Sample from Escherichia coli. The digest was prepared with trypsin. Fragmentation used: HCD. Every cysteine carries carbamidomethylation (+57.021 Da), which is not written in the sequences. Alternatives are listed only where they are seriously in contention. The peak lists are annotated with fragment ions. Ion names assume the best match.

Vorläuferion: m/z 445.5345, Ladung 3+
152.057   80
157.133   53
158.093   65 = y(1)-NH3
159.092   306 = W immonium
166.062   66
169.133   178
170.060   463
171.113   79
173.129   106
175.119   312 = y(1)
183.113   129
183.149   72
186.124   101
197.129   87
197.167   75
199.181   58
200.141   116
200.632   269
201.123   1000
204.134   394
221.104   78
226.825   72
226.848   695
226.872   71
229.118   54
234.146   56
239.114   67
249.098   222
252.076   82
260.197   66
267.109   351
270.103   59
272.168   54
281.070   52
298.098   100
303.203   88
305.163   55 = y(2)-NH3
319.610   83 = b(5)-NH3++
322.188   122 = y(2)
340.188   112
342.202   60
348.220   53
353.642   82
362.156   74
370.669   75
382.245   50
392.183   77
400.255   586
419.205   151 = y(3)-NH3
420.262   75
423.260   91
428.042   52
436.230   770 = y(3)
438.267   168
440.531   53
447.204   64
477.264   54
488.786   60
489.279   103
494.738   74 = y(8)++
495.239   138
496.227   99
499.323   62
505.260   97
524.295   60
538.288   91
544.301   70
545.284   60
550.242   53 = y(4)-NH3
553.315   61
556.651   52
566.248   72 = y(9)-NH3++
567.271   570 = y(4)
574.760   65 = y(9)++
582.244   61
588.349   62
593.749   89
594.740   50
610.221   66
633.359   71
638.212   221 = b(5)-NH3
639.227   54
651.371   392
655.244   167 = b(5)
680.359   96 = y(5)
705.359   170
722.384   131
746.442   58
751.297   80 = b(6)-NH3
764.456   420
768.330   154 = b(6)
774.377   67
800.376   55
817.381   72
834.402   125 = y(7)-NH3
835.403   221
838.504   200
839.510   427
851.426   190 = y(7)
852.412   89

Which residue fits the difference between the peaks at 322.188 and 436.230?
The residue mass of asparagine (N) is 114.043, which matches the gap of 114.042.

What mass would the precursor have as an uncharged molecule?
Using (m/z − 1.00728) × 3, the mass is 1333.582 Da.

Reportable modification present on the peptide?
Modifications to report: none.

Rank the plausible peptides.
WCHGNLMNFR
Estimated confidence: 0.99
Likely co-fragmented peptide: DLEHPIEVPVGK/3 at m/z 444.91, with y(2) 204.134, b(2) 229.118, y(3) 303.203, y(4) 400.255, y(5) 499.323, b(6) 705.359, y(8) 838.504